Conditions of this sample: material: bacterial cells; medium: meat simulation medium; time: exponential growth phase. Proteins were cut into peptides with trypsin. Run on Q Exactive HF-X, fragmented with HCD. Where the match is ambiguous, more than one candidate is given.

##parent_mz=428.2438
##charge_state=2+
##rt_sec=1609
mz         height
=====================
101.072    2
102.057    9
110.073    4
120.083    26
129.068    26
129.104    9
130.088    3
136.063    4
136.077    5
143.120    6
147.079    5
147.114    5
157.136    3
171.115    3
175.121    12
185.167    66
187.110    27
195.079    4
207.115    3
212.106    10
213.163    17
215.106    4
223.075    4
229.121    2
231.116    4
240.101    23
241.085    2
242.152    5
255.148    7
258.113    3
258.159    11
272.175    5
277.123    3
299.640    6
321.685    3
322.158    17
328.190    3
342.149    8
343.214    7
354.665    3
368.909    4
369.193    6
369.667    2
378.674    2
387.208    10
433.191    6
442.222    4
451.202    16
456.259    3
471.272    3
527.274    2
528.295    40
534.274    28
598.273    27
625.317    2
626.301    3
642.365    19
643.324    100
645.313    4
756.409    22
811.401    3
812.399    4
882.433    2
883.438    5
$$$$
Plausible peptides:
1. VLN(deam)GQAPR (0.99)
PTMs: deamidation on N3
Bond coverage: 7 of 7
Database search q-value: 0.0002
Fragment ions: 101.072 immonium Q | 175.121 y1 | 185.167 a2 | 213.163 b2 | 229.121 internal LN(deam) | 255.148 y2-NH3 | 272.175 y2 | 328.190 b3 | 343.214 y3 | 471.272 y4 | 528.295 y5 | 626.301 y6-NH3 | 643.324 y6 | 756.409 y7